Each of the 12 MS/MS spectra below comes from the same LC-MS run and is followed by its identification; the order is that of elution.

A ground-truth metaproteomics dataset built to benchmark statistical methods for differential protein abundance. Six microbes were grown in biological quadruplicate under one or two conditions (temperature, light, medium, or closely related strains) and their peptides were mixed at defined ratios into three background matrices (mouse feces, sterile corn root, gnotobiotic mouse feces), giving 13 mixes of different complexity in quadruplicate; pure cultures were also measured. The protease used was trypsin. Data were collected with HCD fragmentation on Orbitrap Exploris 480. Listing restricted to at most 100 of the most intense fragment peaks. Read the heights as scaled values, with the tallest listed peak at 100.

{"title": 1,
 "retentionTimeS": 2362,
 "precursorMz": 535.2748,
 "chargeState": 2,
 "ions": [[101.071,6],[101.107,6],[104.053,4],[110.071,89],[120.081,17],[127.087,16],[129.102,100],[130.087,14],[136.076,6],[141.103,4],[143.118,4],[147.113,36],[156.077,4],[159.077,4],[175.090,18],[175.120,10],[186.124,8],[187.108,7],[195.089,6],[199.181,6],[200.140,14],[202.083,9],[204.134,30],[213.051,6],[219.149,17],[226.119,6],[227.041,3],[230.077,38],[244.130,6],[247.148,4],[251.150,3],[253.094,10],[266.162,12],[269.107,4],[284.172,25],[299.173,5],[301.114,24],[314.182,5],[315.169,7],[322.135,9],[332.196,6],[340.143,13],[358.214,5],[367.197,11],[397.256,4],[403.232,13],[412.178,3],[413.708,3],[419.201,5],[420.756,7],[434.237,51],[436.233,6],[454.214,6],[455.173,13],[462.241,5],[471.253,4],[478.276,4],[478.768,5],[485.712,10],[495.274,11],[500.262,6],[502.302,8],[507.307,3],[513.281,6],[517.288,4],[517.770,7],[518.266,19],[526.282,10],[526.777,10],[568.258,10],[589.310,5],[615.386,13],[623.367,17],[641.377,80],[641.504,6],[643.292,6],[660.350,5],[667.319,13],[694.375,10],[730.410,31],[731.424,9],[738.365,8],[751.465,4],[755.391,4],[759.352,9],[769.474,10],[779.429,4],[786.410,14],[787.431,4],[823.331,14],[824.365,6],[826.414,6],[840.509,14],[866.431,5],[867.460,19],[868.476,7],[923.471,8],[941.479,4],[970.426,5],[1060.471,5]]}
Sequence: AMHDLVAQGK, very high, 99%
Explained peaks:
101.071: imm Q
101.107: imm K
104.053: imm M
110.071: imm H
129.102: y1-H2O
130.087: y1-NH3
147.113: y1
175.090: a2
186.124: y2-H2O
187.108: y2-NH3
204.134: y2
299.173: int VAQ
314.182: y3-H2O
315.169: y3-NH3
322.135: b3-H2O
332.196: y3
340.143: b3
403.232: y4
434.237: y8 2+
455.173: b4
502.302: y5
568.258: b5
615.386: y6
667.319: b6
730.410: y7
738.365: b7
866.431: b8
867.460: y8

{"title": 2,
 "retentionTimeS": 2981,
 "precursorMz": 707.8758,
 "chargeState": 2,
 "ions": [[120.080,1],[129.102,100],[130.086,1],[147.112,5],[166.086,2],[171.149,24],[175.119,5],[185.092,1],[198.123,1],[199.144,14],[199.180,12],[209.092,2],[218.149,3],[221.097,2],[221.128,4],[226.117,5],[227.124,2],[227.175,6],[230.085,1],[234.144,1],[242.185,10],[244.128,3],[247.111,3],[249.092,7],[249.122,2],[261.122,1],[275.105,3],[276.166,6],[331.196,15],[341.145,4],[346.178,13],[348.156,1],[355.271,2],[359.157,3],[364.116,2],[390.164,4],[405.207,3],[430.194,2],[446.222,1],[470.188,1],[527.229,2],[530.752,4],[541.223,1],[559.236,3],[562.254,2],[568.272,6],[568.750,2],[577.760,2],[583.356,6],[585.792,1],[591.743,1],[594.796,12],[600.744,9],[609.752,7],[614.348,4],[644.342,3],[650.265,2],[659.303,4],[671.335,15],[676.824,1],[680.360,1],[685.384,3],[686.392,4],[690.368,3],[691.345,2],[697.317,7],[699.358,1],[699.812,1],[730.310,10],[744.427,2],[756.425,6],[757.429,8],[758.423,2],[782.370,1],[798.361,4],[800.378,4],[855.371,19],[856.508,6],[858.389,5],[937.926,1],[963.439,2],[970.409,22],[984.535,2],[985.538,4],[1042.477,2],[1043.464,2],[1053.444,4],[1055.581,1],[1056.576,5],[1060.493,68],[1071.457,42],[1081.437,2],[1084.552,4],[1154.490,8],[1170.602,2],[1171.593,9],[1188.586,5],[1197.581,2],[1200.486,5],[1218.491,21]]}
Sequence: ILKPYEPQDPSK, high, 90%
Explained peaks:
129.102: y1-H2O
130.086: y1-NH3
147.112: y1
199.180: a2
227.175: b2
234.144: y2
331.196: y3
341.145: int PQD
355.271: b3
390.164: int PYE
446.222: y4
470.188: int EPQD
530.752: y9 2+
585.792: y10-H2O 2+
594.796: y10 2+
671.335: y6
744.427: b6
782.370: y7-H2O
800.378: y7
963.439: y8
1042.477: y9-H2O
1043.464: y9-NH3
1060.493: y9
1188.586: y10
Probably mixed in: VVM(+15.99)TDGTEYETR/2 at m/z 708.82, with y1 175.119, b2 199.144, y2 276.166, b3 346.178, y3 405.207, b5 562.254, y4 568.272, y5 697.317, y6 798.361, y8 970.409, y9 1071.457, y10 1218.491

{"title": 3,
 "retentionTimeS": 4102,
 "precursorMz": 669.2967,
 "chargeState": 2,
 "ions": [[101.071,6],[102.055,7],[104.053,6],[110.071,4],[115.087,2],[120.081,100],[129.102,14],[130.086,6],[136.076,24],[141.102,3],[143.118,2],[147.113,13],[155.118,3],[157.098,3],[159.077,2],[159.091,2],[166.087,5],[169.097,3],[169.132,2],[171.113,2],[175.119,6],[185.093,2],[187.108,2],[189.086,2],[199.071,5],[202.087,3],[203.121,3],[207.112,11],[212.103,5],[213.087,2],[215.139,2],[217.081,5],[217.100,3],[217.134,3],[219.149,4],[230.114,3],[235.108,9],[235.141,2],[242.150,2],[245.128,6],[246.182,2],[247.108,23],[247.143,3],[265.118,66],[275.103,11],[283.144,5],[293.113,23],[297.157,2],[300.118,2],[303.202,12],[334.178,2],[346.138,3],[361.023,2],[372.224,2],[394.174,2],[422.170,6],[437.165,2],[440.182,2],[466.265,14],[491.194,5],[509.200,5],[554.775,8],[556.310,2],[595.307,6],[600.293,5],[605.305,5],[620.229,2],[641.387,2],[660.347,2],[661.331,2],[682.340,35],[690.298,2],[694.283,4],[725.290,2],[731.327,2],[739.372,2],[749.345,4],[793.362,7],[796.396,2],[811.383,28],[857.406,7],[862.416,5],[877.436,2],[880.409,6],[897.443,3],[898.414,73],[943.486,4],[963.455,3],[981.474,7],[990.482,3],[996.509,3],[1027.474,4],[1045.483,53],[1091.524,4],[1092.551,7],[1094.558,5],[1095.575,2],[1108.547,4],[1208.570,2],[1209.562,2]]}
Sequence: EYFSESEYGVK, very high, 99%
Explained peaks:
102.055: a1
120.081: imm F
129.102: y1-H2O
130.086: y1-NH3
136.076: imm Y
147.113: y1
157.098: int GV
189.086: int SE-CO
199.071: int SE-H2O
207.112: int FS-CO
217.081: int SE
235.108: int FS
246.182: y2
265.118: a2
275.103: b2-H2O
293.113: b2
303.202: y3
422.170: b3-H2O
437.165: int SEYG
440.182: b3
466.265: y4
509.200: b4-H2O
595.307: y5
682.340: y6
811.383: y7
880.409: y8-H2O
898.414: y8
1027.474: y9-H2O
1045.483: y9

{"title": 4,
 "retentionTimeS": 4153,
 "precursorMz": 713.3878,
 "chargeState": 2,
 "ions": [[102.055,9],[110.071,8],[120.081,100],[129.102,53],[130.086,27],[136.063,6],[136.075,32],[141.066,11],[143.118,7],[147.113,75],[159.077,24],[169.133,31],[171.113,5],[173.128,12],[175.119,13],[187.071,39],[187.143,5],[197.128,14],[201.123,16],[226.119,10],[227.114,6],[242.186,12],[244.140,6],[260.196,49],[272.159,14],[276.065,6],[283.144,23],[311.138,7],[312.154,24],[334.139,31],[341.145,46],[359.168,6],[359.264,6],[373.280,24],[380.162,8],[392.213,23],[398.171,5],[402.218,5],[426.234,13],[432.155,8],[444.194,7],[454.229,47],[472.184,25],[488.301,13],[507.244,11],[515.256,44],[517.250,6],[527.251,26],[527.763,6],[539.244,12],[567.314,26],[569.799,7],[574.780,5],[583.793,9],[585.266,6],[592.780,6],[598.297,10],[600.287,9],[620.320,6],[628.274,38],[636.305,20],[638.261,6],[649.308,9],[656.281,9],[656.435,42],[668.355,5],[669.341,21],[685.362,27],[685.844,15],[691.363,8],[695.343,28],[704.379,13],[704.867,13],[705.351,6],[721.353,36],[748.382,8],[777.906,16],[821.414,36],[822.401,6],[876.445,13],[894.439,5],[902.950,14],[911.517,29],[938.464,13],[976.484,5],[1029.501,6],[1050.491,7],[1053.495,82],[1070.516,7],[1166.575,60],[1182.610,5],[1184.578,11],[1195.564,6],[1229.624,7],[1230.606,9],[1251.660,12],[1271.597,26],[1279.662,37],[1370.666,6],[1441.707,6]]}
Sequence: SRDGVPTPQDIIK, very high, 99%
Explained peaks:
129.102: y1-H2O
130.086: y1-NH3
147.113: y1
227.114: b2-NH3
242.186: y2-H2O
244.140: b2
260.196: y2
341.145: int PQD
359.168: b3
373.280: y3
454.229: int PQDI
515.256: b5
527.251: b10 2+
539.244: int PTPQD
567.314: int PQDII
583.793: b11 2+
695.343: b7-H2O
704.379: precursor-H2O 2+
911.517: y8
938.464: b9
1053.495: b10
1166.575: b11
1251.660: a12
1279.662: b12
Probably mixed in: GEFYSIAVSNGHQQIDSGTK/3 at m/z 713.34, with b2 187.071, b3 334.139, y4 392.213, y6 620.320, y7 748.382, y8 876.445, y10 1070.516, y12 1271.597, y13 1370.666, y14 1441.707

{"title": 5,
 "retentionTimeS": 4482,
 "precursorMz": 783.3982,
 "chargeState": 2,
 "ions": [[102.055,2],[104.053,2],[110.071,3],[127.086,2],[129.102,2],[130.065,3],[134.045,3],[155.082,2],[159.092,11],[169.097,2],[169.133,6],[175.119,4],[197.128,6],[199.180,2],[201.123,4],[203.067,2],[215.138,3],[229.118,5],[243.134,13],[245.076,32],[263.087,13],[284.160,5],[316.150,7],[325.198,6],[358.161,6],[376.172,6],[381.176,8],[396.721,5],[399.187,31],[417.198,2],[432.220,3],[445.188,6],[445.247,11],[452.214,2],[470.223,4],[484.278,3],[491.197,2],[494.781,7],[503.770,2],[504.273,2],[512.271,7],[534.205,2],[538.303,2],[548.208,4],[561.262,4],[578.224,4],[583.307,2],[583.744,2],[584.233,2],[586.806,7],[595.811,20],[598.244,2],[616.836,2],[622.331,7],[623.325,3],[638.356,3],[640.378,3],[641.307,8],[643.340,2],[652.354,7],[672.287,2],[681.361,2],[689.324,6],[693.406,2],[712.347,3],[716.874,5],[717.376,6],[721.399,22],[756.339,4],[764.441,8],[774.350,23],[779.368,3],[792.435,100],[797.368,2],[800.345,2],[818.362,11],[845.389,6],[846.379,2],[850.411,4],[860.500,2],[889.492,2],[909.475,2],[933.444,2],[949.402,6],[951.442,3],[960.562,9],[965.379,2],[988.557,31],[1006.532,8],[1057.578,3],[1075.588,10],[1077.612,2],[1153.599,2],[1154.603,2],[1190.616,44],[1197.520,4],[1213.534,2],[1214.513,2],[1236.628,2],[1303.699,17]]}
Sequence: APRPAEVAPVSDLED, very high, 99%
Explained peaks:
102.055: imm E
134.045: y1
169.097: b2
169.133: int PV-CO
197.128: int PV
201.123: int EV-CO
203.067: int SD
215.138: int LE-CO
229.118: int EV
243.134: int LE
245.076: y2-H2O
263.087: y2
284.160: int PVS
316.150: int SDL
325.198: b3
358.161: y3-H2O
376.172: y3
396.721: b8 2+
399.187: int PVSD
445.247: b9 2+
491.197: y4
494.781: b10 2+
512.271: int PVSDL
538.303: b11 2+
578.224: y5
586.806: b12-H2O 2+
595.811: b12 2+
622.331: b6
652.354: b13 2+
693.406: a7
716.874: b14 2+
717.376: b14 2+ iso1
721.399: b7
756.339: y7-H2O
764.441: a8
774.350: y7
792.435: b8
845.389: y8
889.492: b9
960.562: a10
988.557: b10
1057.578: b11-H2O
1075.588: b11
1190.616: b12
1303.699: b13
Probably mixed in: IGEVHDGAATMDWM(+15.99)EQEQER/3 at m/z 783.33, with y1 175.119, y3 432.220, y4 561.262, y5 689.324, b8 779.368, y6 818.362, b12 1197.520

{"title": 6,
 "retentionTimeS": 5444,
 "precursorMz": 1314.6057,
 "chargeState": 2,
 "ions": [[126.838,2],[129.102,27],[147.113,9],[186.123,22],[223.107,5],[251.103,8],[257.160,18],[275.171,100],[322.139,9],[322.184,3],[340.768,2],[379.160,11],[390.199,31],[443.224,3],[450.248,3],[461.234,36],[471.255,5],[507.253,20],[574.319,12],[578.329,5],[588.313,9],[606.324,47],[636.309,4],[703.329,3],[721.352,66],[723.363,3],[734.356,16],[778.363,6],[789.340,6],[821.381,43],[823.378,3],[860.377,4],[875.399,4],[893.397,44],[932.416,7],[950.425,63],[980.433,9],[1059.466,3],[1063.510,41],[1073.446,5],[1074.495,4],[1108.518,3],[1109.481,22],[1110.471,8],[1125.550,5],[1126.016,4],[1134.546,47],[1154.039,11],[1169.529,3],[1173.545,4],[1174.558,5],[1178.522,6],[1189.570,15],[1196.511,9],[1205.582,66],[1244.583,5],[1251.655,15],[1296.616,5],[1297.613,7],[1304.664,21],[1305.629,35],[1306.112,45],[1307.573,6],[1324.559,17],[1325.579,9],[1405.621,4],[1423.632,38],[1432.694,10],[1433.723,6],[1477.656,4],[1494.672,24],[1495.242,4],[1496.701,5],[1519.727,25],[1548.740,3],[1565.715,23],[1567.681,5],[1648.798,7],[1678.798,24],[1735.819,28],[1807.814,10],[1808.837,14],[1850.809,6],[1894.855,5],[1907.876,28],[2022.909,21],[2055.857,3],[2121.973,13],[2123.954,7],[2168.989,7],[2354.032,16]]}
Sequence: SYAGKVDGDSESQVAAIESC(+57.02)IADGAK, very high, 99%
Explained peaks:
129.102: y1-H2O
147.113: y1
186.123: int GK
223.107: a2
251.103: b2
257.160: y3-H2O
275.171: y3
322.139: b3
379.160: b4
390.199: y4
443.224: y5-H2O
461.234: y5
507.253: b5
574.319: y6
578.329: a6
588.313: b6-H2O
606.324: b6
703.329: b7-H2O
721.352: b7
734.356: y7
778.363: b8
821.381: y8
875.399: b9-H2O
893.397: b9
932.416: y9-H2O
950.425: y9
980.433: b10
1063.510: y10
1109.481: b11
1125.550: y22 2+
1134.546: y11
1154.039: y23 2+
1189.570: y24 2+
1196.511: b12
1205.582: y12
1304.664: y13
1306.112: precursor-NH3 2+
1324.559: b13
1405.621: b14-H2O
1423.632: b14
1432.694: y14
1477.656: b15-NH3
1494.672: b15
1519.727: y15
1565.715: b16
1648.798: y16
1678.798: b17
1735.819: y17
1807.814: b18
1850.809: y18
1894.855: b19
1907.876: y19
2022.909: y20
2121.973: y21
2354.032: b23

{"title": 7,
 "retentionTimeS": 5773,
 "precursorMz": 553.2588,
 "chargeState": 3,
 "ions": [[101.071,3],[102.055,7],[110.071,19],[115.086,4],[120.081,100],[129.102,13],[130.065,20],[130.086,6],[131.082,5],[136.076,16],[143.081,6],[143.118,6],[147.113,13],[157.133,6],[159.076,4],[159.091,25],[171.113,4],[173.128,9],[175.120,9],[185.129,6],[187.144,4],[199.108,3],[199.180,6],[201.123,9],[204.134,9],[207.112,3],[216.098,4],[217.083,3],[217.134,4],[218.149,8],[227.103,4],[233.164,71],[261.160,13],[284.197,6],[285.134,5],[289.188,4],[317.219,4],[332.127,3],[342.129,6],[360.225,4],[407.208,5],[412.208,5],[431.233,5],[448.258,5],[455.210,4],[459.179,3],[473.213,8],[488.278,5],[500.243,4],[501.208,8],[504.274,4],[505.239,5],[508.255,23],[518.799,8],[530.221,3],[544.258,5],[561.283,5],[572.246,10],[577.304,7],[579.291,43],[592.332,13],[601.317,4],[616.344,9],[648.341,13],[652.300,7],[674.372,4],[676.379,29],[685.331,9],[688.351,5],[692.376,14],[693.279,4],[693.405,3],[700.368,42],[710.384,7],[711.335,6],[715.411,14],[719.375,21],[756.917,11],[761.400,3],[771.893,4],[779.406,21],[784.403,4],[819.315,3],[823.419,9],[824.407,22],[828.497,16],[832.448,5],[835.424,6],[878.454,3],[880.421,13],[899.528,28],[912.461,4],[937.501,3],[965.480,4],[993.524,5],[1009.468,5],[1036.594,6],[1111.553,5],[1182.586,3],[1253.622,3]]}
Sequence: ASDNAAYWSIATTMR, very high, 99%
Explained peaks:
131.082: a2
136.076: imm Y
159.076: b2
159.091: imm W
175.120: y1
407.208: y3
459.179: b5
508.255: y4
530.221: b6
561.283: y5-H2O
579.291: y5
674.372: y6-H2O
692.376: y6
693.279: b7
761.400: y7-H2O
779.406: y7
965.480: y8
Probably mixed in: FITDFHALVQQAAAK/3 at m/z 553.97, with y1 147.113, y2 218.149, b2 261.160, y3 289.188, y4 360.225, y6 616.344, y7 715.411, y8 828.497, y9 899.528, y10 1036.594

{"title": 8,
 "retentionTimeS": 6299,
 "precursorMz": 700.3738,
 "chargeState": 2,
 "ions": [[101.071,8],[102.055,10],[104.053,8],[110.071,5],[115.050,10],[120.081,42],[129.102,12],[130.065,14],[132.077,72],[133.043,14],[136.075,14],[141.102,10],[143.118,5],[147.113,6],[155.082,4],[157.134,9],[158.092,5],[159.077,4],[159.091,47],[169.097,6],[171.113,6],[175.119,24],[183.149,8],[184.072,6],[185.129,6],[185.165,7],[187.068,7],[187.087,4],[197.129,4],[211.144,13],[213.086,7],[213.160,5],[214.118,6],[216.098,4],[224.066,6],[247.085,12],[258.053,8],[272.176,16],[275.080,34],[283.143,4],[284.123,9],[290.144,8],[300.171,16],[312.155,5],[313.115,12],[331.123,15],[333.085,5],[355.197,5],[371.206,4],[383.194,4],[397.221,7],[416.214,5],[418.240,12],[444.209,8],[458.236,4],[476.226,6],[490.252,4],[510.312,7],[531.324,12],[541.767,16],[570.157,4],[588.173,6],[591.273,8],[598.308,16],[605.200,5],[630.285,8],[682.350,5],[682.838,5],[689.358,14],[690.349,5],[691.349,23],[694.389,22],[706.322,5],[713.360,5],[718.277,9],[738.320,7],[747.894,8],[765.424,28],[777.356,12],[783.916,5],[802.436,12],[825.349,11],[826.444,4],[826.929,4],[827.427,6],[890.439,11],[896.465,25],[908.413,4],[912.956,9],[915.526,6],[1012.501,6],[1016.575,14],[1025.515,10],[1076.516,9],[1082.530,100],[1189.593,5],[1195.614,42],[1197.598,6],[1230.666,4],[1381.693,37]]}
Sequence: IPLWLADTPM(+15.99)AR, high, 90%
Explained peaks:
104.053: imm M
158.092: y1-NH3
159.091: imm W
175.119: y1
183.149: a2
211.144: b2
510.312: b4
706.322: y6
713.360: y7-CH4SO
777.356: y7
826.444: y8-CH4SO
890.439: y8
1076.516: y9
1189.593: y10
Probably mixed in: NC(+57.02)GDSAIWLGEMAYLKDR/3 at m/z 700.32, with b2 275.080, y2 290.144, y3 418.240, y4 531.324, b6 605.200, y5 694.389, b7 718.277, y6 765.424, y7 896.465, y9 1082.530, y10 1195.614, y11 1381.693

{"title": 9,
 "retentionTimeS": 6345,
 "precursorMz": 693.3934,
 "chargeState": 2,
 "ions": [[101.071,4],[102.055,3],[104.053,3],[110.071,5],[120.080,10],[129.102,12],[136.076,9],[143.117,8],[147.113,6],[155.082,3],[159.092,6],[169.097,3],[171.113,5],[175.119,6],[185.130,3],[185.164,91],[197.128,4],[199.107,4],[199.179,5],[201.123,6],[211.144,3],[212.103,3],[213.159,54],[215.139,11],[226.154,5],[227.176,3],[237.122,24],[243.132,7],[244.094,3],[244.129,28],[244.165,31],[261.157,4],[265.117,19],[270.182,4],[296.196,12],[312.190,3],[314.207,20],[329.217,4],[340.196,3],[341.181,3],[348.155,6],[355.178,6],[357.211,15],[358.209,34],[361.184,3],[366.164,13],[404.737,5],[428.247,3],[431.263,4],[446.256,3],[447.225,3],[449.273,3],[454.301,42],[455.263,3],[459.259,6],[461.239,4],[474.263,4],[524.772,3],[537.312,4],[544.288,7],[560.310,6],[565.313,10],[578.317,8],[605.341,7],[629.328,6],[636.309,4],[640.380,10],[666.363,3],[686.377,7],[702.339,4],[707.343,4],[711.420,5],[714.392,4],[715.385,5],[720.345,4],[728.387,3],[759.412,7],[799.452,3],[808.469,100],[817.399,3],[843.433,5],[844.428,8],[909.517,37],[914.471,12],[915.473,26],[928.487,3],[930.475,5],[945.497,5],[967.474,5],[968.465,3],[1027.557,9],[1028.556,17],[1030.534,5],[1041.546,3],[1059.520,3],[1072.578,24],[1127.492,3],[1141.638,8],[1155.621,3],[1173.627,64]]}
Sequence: LVTYTPAWPLPK, very high, 99%
Explained peaks:
129.102: y1-H2O
136.076: imm Y
147.113: y1
159.092: imm W
169.097: int PA
171.113: int TP-CO
185.164: a2
199.107: int TP
201.123: int VT
211.144: int PL
213.159: b2
226.154: y2-H2O
237.122: int TY-CO
244.165: y2
265.117: int TY
296.196: b3-H2O
314.207: b3
348.155: int TYT-H2O
355.178: int PAW
366.164: int TYT
404.737: y7 2+
446.256: y8-H2O 2+
454.301: y4
455.263: y8 2+
459.259: b4-H2O
560.310: b5-H2O
565.313: int PAWPL
578.317: b5
640.380: y5
711.420: y6
808.469: y7
909.517: y8
914.471: b8-H2O
1072.578: y9
1155.621: y10-H2O
1173.627: y10
Probably mixed in: SGVLIAEGLWPNK/2 at m/z 692.39, with b3 244.129, y2 261.157, b4 357.211, y3 358.209, y4 544.288, y6 714.392, y7 843.433, y9 1027.557

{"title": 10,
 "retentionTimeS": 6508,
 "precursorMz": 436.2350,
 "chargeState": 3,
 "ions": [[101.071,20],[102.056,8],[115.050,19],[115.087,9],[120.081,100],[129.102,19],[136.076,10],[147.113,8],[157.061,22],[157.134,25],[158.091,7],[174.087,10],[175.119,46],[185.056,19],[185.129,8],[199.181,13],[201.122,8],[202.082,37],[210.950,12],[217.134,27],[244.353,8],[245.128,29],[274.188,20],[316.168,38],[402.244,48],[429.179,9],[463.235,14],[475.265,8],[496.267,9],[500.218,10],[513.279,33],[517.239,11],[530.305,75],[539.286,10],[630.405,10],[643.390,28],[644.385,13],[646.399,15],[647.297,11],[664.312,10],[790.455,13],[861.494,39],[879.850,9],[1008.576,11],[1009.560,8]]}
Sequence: SNPFAFLQQVR, very high, 99%
Explained peaks:
101.071: imm Q
120.081: imm F
158.091: y1-NH3
174.087: a2
175.119: y1
185.056: b2-NH3
202.082: b2
217.134: int PF-CO
245.128: int PF
274.188: y2
316.168: int PFA
402.244: y3
429.179: b4-NH3
463.235: int PFAF
496.267: y8-NH3 2+
500.218: b5-NH3
513.279: y4-NH3
517.239: b5
530.305: y4
643.390: y5
664.312: b6
790.455: y6
861.494: y7
1008.576: y8

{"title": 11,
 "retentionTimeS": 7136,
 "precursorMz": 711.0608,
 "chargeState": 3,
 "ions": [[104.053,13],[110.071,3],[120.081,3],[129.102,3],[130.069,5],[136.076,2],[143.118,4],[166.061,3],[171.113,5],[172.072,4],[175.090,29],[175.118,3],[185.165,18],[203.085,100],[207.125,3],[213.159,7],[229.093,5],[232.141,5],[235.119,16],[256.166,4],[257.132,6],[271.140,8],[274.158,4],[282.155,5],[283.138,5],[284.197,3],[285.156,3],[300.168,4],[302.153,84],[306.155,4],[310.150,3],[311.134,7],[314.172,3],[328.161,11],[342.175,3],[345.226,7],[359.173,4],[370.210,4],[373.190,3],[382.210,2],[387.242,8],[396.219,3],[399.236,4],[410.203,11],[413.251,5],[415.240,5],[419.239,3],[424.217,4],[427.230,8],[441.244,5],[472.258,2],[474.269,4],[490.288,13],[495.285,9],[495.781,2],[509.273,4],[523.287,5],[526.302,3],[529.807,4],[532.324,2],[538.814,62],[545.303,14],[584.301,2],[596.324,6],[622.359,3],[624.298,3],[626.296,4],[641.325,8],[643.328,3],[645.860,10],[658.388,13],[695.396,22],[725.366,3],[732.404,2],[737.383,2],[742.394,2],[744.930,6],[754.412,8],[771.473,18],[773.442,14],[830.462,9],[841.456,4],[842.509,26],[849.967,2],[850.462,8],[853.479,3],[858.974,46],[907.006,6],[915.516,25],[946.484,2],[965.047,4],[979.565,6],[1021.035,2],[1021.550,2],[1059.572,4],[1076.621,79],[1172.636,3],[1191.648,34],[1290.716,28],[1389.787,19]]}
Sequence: MAVIGNGVVVDPHALIAEIGR, very high, 99%
Explained peaks:
104.053: imm M
110.071: imm H
143.118: int AV-CO
171.113: int AV
172.072: int GN
175.090: a2
175.118: y1
185.165: int VI-CO
203.085: b2
207.125: int PH-CO
213.159: int VI
229.093: int GNG
232.141: y2
235.119: int PH
256.166: int GVV
271.140: int NGV
274.158: a3
284.197: int AVI
285.156: int IGN
302.153: b3
306.155: int PHA
314.172: int VVD
328.161: int GNGV
342.175: int IGNG
345.226: y3
370.210: int NGVV
387.242: a4
415.240: b4
419.239: int PHAL
472.258: b5
474.269: y4
490.288: y9 2+
529.807: y10-H2O 2+
532.324: int PHALI
538.814: y10 2+
545.303: y5
596.324: y11 2+
626.296: b7-NH3
643.328: b7
645.860: y12 2+
658.388: y6
695.396: y13 2+
725.366: b8-NH3
742.394: b8
744.930: y14 2+
771.473: y7
773.442: y15 2+
830.462: y16 2+
841.456: b9
842.509: y8
849.967: y17-H2O 2+
850.462: y17-NH3 2+
858.974: y17 2+
907.006: y18-NH3 2+
915.516: y18 2+
965.047: y19 2+
979.565: y9
1076.621: y10
1191.648: y11
1290.716: y12
1389.787: y13

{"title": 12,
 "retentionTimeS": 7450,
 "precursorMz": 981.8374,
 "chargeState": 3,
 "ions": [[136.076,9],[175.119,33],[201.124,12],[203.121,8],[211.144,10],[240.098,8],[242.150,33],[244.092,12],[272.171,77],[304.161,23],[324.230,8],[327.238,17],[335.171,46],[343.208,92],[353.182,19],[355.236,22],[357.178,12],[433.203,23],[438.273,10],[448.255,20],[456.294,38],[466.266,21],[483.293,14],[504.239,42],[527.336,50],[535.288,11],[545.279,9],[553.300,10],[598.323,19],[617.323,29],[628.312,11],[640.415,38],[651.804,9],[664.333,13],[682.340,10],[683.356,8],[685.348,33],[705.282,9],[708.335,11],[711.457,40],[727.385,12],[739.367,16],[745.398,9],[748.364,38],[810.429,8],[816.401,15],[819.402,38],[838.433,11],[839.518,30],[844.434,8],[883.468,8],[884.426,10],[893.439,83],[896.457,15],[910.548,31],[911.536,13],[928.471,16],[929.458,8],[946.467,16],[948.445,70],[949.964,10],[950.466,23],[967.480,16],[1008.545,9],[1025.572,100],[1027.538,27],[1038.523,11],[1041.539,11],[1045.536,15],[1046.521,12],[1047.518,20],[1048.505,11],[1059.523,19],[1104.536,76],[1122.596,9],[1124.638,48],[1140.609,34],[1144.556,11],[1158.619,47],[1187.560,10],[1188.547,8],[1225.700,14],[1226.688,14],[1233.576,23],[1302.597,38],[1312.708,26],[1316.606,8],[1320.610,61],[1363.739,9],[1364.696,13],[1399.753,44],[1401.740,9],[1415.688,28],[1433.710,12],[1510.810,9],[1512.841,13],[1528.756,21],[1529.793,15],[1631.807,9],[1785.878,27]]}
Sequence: MVGTGVTVNSVLPGPTLSEGVEAMLAEER, very high, 99%
Explained peaks:
175.119: y1
201.124: int VT
203.121: a2
211.144: int LP
304.161: y2
353.182: int PGPT
357.178: int GVEA
433.203: y3
466.266: int PGPTL
504.239: y4
545.279: b6
553.300: int PGPTLS
617.323: y5
628.312: b7-H2O
651.804: y12-H2O 2+
708.335: y13-H2O 2+
727.385: b8-H2O
745.398: b8
748.364: y6
816.401: y15 2+
819.402: y7
884.426: y17-H2O 2+
893.439: y17 2+
946.467: b10
948.445: y8
1027.538: b11-H2O
1045.536: b11
1047.518: y9
1104.536: y10
1140.609: b12-H2O
1158.619: b12
1233.576: y11
1302.597: y12-H2O
1312.708: b14
1320.610: y12
1415.688: y13-H2O
1433.710: y13
1510.810: b16
1631.807: y15
1785.878: y17